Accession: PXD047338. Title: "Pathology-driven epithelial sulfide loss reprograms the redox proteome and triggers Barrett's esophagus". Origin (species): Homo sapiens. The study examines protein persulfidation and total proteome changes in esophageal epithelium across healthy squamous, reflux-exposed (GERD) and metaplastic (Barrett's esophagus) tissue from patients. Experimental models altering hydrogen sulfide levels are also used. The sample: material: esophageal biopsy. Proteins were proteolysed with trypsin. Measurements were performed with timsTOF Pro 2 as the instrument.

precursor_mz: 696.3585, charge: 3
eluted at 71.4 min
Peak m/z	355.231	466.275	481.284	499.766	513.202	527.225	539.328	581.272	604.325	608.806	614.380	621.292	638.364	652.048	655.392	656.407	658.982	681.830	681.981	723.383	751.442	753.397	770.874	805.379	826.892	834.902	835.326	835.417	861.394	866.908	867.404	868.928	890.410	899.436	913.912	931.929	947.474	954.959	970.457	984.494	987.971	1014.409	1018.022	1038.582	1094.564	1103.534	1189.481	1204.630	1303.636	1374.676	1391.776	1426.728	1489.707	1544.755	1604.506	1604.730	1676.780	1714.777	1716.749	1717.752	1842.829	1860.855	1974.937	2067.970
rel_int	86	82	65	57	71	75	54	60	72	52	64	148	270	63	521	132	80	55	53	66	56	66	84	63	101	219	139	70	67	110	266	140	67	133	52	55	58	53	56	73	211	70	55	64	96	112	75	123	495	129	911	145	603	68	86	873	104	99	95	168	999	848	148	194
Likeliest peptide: ILQQDWSDLM[+15.9949]ADPAGVRR (probable)
Molecular formula: C89H143N27O29S; Theoretical neutral mass: 2086.0266 Da; Intensity explained: 49%; Bond coverage: 7 of 17; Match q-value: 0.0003; Precursor neutral mass: 2086.054 Da; Order not shown by the fragments: D8-D12, P13-R18
Interpreted peaks: 655.392 y6 | 608.806 y11++ | 1303.636 y12 | 1489.707 y13 | 1604.730 y14 | 866.908 y15++ | 1860.855 y16 | 355.231 b3 | 638.364 y6-NH3 | 753.397 y7-NH3 | 1714.777 y15-H2O | 834.902 y15-CH4SO++ | 1842.829 y16-H2O | 481.284 internal PAGVR